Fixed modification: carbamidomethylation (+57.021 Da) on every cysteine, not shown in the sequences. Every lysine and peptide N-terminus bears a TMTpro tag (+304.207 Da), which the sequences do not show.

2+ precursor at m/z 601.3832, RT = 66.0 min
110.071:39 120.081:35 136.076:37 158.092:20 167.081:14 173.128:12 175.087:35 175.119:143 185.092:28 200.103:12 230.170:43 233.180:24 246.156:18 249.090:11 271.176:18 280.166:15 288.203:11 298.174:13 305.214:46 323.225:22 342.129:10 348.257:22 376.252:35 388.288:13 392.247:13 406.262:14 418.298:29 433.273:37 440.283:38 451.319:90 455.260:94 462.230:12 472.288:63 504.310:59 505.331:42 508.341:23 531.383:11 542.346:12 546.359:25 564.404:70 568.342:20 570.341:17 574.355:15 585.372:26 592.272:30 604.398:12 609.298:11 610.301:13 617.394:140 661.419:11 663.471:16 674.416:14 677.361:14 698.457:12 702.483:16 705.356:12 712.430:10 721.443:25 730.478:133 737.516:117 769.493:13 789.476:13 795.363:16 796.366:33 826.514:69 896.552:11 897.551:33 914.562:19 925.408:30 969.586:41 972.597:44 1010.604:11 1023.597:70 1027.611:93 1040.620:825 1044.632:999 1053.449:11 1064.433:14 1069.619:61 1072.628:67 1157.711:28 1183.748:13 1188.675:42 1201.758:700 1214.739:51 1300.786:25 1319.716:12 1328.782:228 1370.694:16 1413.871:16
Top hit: AGALLPSIR
P(correct): 99%
PTMs: only the fixed ones | Formula: C48[13C]7H97N13[15N]2O14 | Calculated monoisotopic mass: 1200.7515 Da | Intensity explained: 31% | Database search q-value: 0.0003 | Protein's organism: Rattus norvegicus | Neutral mass: 1200.752 Da | Order not fixed by the main ion series: P6-S7
Peak identities: [(175.119, "y1 +R"), (288.203, "y2 +I"), (472.288, "y4 +PS"), (585.372, "y5 +L"), (698.457, "y6 +L"), (769.493, "y7 +A"), (826.514, "y8 +G"), (376.252, "b1 +A"), (433.273, "b2 +G"), (504.310, "b3 +A"), (617.394, "b4 +L"), (730.478, "b5 +L"), (914.562, "b7 +PS"), (158.092, "y1-NH3"), (271.176, "y2-NH3"), (455.260, "y4-NH3"), (568.342, "y5-NH3"), (896.552, "b7-H2O"), (348.257, "a1"), (702.483, "a5"), (1201.758, "p"), (305.214, "intact tag")]

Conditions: Organism: Rattus norvegicus. The sample: material: hippocampus; time: aged (70 weeks old at start); tmt mix: ethanol gavage and water gavage rats; fraction: 15. Proteins were subjected to digestion with trypsin. The instrument used was Q Exactive HF.